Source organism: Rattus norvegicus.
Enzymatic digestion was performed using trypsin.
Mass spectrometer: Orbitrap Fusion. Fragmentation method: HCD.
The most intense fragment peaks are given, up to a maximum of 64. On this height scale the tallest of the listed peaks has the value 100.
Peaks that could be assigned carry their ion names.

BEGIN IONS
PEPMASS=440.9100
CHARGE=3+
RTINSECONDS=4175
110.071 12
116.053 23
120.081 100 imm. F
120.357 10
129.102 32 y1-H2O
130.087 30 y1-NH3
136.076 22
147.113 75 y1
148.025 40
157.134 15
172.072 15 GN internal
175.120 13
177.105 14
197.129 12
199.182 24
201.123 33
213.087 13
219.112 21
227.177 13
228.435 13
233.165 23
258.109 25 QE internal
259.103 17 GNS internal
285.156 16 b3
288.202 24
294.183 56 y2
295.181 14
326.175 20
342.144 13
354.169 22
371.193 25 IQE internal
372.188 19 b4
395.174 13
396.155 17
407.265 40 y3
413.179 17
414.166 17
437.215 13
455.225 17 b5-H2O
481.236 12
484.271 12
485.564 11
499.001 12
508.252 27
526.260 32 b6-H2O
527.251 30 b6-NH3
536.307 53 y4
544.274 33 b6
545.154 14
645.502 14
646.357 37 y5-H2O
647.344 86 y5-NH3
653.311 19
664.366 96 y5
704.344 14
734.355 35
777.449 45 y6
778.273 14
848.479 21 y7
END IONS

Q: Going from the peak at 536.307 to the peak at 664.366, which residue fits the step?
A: The gap equals 128.059 and corresponds to glutamine (Q), which has a residue mass of 128.059.

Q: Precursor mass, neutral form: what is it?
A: 1319.708 Da, i.e. (m/z − 1.00728) × 3.

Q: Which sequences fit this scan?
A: IGNSTAIQELFK (99%)

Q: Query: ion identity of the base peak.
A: The peak at m/z 120.081 is imm. F: the immonium ion of phenylalanine.

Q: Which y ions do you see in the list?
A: y1, y2, y3, y4, y5, y6 and y7.

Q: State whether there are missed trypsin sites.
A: No missed cleavages.

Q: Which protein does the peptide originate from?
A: Tubulin beta-3 chain (Tubb3, Q4QRB4), residues 368 to 379; the same sequence is also encoded elsewhere (other genes: 8).